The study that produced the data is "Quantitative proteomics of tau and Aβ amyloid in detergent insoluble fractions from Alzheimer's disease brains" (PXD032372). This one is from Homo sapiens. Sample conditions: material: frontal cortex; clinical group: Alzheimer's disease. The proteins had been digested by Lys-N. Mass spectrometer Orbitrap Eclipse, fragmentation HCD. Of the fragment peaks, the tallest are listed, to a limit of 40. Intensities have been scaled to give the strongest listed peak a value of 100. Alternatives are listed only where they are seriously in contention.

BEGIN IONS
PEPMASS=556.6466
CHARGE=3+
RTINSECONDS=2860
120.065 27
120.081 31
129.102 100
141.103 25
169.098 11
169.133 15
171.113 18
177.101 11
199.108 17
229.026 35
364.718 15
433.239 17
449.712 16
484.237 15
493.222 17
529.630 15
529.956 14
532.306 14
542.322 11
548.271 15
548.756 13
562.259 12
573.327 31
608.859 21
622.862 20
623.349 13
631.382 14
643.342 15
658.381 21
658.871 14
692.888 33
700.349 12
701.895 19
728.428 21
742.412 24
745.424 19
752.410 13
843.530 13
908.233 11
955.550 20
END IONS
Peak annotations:
120.07	y1 +T
433.24	y3 +K[Carbamidomethyl]Q
532.31	y4 +V
631.38	y5 +V
728.43	y6 +P
364.72	y6²⁺
643.34	b6
742.41	b7 +V
701.90	b13-H2O²⁺
Likeliest peptide: KDLTGQVPTPVVK[Carbamidomethyl]QT [leaning]
Observed mass: 1666.918 Da